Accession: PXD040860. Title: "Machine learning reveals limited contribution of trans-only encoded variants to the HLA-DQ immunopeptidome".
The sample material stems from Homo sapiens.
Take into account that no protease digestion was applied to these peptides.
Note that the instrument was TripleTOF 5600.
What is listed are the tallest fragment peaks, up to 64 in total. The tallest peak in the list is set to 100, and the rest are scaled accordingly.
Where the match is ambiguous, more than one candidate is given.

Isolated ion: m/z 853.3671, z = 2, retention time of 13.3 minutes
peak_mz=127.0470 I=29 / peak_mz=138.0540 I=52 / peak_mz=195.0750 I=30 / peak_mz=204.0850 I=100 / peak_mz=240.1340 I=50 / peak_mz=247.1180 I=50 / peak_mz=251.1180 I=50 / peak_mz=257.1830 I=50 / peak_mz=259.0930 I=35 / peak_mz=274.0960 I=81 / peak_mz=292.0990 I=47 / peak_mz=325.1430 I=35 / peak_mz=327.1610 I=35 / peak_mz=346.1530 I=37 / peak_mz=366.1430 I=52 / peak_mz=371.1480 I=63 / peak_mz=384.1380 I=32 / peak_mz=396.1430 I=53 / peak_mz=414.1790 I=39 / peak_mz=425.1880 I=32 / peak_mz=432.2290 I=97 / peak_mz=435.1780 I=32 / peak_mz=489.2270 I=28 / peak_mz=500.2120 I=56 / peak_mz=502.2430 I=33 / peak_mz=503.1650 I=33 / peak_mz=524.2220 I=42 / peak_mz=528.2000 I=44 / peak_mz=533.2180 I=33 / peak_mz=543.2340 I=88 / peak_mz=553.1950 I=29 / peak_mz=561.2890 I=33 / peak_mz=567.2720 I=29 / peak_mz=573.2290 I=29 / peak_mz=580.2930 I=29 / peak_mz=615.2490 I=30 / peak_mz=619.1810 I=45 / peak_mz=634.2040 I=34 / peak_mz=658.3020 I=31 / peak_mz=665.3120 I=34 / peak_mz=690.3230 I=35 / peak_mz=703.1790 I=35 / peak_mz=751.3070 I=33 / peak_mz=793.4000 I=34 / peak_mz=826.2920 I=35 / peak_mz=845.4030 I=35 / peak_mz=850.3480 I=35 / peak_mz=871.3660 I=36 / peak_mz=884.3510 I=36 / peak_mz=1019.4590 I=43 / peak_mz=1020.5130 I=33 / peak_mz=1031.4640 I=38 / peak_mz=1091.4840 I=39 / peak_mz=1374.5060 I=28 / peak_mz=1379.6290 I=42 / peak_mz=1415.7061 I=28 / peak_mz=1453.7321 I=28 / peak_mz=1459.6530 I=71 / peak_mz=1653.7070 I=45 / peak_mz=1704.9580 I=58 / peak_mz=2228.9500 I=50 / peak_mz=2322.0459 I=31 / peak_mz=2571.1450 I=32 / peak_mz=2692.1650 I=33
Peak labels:
- y2, 247.1180
- y4, 432.2290
- y5, 561.2890
- y6, 690.3230
- y10, 1091.4840
- y13, 1379.6290
- b4, 414.1790
- b5, 528.2000
- b6, 615.2490
- b14, 1459.6530
- y9-NH3^2, 502.2430
- b2-NH3, 195.0750
- b4-H2O, 396.1430
- a5, 500.2120
Assignment: NPDSNSANCLEEKGPM
Confidence: high, 90%
Mods: none; Monoisotopic mass: 1704.7083 Da; Precursor mass error: +6.6 ppm; Matched intensity: 24%; Bond coverage: 8 of 15; Protein's organism: Homo sapiens; Observed mass: 1704.720 Da